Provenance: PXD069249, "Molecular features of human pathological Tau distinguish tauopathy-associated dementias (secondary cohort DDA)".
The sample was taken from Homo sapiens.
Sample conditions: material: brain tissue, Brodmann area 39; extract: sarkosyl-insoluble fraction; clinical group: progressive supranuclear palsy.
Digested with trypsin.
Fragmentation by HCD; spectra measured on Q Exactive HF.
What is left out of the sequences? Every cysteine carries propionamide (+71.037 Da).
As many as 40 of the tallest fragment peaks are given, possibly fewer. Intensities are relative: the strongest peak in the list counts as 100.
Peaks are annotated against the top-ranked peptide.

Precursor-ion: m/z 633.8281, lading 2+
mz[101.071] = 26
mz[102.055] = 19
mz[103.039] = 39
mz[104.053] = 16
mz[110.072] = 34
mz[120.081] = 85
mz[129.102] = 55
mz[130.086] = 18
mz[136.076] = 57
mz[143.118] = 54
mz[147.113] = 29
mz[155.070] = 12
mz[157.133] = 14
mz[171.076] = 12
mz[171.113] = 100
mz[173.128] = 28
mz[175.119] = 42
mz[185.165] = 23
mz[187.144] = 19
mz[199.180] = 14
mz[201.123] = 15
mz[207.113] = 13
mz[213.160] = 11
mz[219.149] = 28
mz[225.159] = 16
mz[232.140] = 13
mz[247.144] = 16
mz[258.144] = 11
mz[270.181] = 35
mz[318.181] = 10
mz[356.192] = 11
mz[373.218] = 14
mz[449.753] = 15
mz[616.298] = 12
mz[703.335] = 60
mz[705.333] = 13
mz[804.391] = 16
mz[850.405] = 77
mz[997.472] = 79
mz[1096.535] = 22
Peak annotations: y1 +R = 175.119 | y3 +PT = 373.218 | y5 +NT[Formyl] = 616.298 | y6 +S = 703.335 | y7 +F = 850.405 | y8 +F = 997.472 | y9 +V = 1096.535 | b2 +VA = 171.113 | b3 +V = 270.181 | y3-NH3 = 356.192 | a2 = 143.118 | internal VF-CO = 219.149 | internal VF = 247.144 | internal AVF = 318.181 | Imm-F = 120.081
Peptide: VAVFFSNT[Formyl]PTR (favoured, 75%); VAVFFS[Formyl]NTPTR (outside chance, 15%)
The site of the modification is ambiguous.
Source protein: Collagen alpha-3(VI) chain (COL6A3, P12111); Observed mass: 1265.642 Da